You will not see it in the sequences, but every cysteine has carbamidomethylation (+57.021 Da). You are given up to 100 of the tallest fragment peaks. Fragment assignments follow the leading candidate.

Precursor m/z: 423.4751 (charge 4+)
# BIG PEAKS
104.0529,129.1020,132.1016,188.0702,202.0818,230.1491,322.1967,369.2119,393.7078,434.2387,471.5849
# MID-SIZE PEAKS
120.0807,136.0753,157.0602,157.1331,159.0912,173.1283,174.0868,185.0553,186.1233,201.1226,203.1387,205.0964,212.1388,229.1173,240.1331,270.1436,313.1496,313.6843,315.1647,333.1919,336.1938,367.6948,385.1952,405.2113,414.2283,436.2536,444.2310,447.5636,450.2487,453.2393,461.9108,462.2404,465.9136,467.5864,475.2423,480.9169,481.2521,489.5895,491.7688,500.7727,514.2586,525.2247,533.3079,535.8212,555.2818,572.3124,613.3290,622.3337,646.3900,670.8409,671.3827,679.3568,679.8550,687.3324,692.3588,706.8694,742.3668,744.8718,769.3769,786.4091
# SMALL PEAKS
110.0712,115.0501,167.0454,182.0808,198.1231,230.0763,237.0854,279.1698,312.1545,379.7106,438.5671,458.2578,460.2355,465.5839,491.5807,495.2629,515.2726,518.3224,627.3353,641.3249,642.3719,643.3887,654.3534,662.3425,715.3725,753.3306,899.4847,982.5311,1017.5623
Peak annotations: y1 132.1016; b7++ 393.7078; immonium M 104.0529; b7 786.4091; b6++ 336.1938; b12++ iso1 679.8550; b12++ 679.3568; b9++ 500.7727; b6 671.3827; y2 203.1387; b8++ 450.2487; y8++ 453.2393; b7-NH3++ 385.1952; b5 572.3124; b11++ 622.3337; b9-H2O++ 491.7688; b5-NH3 555.2818; b11-H2O++ 613.3290; b13++ 744.8718; b12-NH3++ 670.8409; b7-NH3 769.3769; y8-H2O++ 444.2310; b6-NH3 654.3534; b8 899.4847; a6 643.3887; internal DLTK 458.2578; b9-H2O 982.5311
Assignment: KRETGVDLTKDNMAL
Certainty: 0.99
PTMs: none
Molecular formula: C70H123N21O25S
Explained intensity: 33%
Cleavages seen: 9 of 14
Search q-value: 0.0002
From protein: Stress-70 protein, mitochondrial (HSPA9, P38646)
Protein positions: 291-305
Species: Homo sapiens

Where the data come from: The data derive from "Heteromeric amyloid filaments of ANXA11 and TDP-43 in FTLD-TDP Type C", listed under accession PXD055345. Material from Homo sapiens was analysed. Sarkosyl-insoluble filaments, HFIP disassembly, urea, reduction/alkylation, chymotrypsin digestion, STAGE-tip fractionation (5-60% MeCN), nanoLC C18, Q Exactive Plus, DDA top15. Recorded for this sample: material: prefrontal cortex, sarkosyl-insoluble filament extract; clinical group: FTLD-TDP type C; extract: sarkosyl-insoluble, chymotrypsin digest; fraction: 2. Peptides were produced with chymotrypsin as the protease. Acquisition: HCD on Q Exactive Plus.